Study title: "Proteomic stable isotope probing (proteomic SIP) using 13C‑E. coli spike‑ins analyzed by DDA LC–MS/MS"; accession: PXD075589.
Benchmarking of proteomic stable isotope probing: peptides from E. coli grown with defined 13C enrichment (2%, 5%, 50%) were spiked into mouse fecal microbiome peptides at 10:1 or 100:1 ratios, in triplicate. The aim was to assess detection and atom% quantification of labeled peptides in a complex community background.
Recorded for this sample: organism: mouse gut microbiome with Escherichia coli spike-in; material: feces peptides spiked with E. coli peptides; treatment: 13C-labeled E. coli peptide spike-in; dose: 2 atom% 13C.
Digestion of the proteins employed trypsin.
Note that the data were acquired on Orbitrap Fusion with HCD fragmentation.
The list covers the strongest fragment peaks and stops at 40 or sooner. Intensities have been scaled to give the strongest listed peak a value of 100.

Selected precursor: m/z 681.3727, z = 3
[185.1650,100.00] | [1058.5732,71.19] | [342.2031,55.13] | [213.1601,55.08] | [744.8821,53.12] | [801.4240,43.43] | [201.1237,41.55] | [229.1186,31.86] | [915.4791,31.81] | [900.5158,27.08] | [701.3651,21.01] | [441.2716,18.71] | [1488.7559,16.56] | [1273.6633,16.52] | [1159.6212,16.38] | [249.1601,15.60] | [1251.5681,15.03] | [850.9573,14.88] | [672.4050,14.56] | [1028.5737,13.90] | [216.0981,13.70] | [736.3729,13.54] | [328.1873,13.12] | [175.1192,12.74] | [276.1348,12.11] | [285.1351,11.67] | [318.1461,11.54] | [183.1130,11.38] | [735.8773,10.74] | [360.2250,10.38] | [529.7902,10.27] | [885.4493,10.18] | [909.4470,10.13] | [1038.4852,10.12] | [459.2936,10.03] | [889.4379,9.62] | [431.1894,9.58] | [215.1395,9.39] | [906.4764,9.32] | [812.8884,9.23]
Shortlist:
1. LVEVISGANTPDEVKETIK: good
Formula: C89H152N22O32
Monoisotopic mass: 2041.0943 Da
Precursor error: +1.0 ppm
Bonds covered: 8 of 18
Ions assigned: 183.1130 is internal IS-H2O; 185.1650 is a(2); 201.1237 is internal IS; 213.1601 is b(2); 215.1395 is internal TI; 216.0981 is internal NT; 229.1186 is internal VE; 328.1873 is internal VEV; 342.2031 is b(3); 441.2716 is b(4); 529.7902 is y(9) 2+; 701.3651 is y(13) 2+; 735.8773 is y(14)-H2O 2+; 736.3729 is y(14)-NH3 2+; 744.8821 is y(14) 2+; 801.4240 is y(15) 2+; 850.9573 is y(16) 2+; 906.4764 is y(17)-H2O 2+; 915.4791 is y(17) 2+; 1058.5732 is y(9); 1159.6212 is y(10); 1273.6633 is y(11); 1488.7559 is y(14)